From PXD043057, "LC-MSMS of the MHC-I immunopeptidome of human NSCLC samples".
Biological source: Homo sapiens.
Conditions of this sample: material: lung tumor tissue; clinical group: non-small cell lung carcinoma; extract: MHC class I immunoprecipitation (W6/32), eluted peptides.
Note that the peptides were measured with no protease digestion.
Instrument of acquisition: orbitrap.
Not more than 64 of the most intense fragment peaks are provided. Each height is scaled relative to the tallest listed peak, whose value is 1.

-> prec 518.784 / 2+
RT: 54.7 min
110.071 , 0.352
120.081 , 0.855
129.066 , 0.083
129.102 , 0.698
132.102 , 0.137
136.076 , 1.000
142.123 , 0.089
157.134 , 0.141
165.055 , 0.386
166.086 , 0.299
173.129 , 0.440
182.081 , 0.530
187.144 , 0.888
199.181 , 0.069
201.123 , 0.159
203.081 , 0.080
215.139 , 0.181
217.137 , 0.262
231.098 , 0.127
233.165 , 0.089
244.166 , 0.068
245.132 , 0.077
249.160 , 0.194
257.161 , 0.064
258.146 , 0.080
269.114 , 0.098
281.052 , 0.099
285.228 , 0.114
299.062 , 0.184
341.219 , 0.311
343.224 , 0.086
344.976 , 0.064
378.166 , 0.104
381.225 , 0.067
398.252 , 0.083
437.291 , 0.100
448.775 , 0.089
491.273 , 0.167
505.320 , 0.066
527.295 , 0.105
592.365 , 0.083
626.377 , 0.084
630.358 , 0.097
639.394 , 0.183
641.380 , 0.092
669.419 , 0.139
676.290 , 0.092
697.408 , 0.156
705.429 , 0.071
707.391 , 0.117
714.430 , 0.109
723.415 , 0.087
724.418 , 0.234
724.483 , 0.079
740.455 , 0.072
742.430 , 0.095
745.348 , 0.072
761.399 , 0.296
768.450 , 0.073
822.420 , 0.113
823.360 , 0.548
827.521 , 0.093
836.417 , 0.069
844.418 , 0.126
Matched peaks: 182.08 y1, 398.25 b3, 639.39 b5, 381.23 b3-NH3, 136.08 Y immonium
ID: IQRLQLCY (very likely, 85%)
Modified residues: none; Calculated monoisotopic mass: 1035.5535 Da; Matched intensity: 15%; Bond coverage: 3 of 7; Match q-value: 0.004; Protein: Coatomer subunit alpha (COPA, P53621); Position in protein: 1007-1014; Taxon: Homo sapiens; Stretches of unproven order: I1-R3, L4-Q5, L6-C7